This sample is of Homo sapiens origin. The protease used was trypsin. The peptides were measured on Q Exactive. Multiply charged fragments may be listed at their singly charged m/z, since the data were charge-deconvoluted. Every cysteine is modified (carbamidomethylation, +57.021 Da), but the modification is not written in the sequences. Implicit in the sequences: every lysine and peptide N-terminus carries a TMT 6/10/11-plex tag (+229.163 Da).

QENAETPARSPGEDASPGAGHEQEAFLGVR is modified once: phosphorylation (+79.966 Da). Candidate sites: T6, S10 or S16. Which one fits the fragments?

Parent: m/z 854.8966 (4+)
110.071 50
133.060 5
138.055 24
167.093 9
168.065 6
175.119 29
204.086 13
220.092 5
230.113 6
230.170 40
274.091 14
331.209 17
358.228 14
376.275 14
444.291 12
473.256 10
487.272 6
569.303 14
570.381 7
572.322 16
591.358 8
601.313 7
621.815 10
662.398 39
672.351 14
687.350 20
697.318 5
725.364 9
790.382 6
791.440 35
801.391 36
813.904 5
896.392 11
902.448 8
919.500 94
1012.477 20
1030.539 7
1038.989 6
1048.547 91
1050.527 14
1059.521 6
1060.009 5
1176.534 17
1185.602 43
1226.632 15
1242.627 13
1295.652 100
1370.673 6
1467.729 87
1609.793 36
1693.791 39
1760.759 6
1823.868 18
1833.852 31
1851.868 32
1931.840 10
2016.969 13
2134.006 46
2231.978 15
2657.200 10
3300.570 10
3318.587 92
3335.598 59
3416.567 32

The modification is assigned to S10: QENAETPARS[Phospho]PGEDASPGAGHEQEAFLGVR. Localization to S10 is in line with b(6) at 902.448 and b(9) at 1226.632; localization to T6 is not. Evidence: b(10)(2+) at 697.318, b(14)(2+) at 896.392 and y(20)(2+) at 1012.477. Fits S10. Does not fit S16.

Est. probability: 0.98
Matched peaks: 175.119: y(1), 331.209: y(3), 444.291: y(4), 591.358: y(5), 662.398: y(6), 791.440: y(7), 919.500: y(8), 1048.547: y(9), 1185.602: y(10), 1242.627: y(11), 621.815: y(11)(2+), 1370.673: y(13), 1467.729: y(14), 1012.477: y(20)(2+), 358.228: b(1), 487.272: b(2), 601.313: b(3), 672.351: b(4), 801.391: b(5), 902.448: b(6), 1226.632: b(9), 697.318: b(10)(2+), 896.392: b(14)(2+), 2231.978: b(20), 1030.539: y(9)-H2O, 1295.652: b(10)-H3PO4, 725.364: b(12)-H3PO4(2+), 1693.791: b(14)-H3PO4, 1851.868: b(16)-H3PO4, 1931.840: b(16)-H2O, 1038.989: b(19)-H3PO4(2+), 2134.006: b(20)-H3PO4, 2657.200: b(24)-H3PO4, 3416.567: p, 110.071: Imm-H, 230.170: intact tag